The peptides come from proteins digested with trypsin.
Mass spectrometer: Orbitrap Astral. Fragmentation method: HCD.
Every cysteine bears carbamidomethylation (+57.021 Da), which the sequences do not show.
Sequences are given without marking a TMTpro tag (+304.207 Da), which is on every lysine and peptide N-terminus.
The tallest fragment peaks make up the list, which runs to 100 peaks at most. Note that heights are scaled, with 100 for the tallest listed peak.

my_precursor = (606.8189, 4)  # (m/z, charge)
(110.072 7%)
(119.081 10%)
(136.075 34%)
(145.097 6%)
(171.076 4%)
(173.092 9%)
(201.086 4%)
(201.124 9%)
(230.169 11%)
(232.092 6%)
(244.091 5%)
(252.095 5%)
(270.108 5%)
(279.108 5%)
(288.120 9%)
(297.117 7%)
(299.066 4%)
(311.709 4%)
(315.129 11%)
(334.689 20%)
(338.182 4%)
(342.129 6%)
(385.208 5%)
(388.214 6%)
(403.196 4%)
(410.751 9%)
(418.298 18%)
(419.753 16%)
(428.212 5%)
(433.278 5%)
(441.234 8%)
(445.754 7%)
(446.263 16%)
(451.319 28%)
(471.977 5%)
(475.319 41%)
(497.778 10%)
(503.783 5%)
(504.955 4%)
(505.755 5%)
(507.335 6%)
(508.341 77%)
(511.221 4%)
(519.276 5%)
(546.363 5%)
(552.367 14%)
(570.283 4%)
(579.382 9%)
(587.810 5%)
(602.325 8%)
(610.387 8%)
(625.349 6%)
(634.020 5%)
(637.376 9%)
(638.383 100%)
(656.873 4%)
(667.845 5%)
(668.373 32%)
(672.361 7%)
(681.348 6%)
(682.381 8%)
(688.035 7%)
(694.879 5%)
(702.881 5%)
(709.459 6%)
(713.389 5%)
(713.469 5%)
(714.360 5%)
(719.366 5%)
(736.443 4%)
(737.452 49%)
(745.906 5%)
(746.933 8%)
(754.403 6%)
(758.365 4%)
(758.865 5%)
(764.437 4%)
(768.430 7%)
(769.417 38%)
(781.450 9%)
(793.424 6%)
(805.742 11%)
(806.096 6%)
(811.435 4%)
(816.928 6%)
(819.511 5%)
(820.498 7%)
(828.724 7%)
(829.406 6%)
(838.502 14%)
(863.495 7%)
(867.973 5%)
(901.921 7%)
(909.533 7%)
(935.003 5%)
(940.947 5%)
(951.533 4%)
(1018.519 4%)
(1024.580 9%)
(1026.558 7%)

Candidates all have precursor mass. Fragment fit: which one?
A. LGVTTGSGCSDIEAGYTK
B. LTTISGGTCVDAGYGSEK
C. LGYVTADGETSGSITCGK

LGYVTADGETSGSITCGK, labeled C.

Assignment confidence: 99%
Marked peaks: 451.32 = y1, 508.34 = y2, 668.37 = y3, 334.69 = y3++, 769.42 = y4, 385.21 = y4++, 1026.56 = y7, 758.37 = y12++, 418.30 = b1, 475.32 = b2, 638.38 = b3, 737.45 = b4, 838.50 = b5, 909.53 = b6, 951.53 = y6-H2O, 820.50 = b5-H2O, 610.39 = a3, 709.46 = a4, 602.33 = parent-H2O++++, 145.10 = TA-CO internal, 173.09 = TA internal, 201.12 = VT internal, 232.09 = SGS internal, 244.09 = ADG internal, 270.11 = TAD-H2O internal, 288.12 = TAD internal, 136.08 = Y immonium, 758.87 = y12++ M+1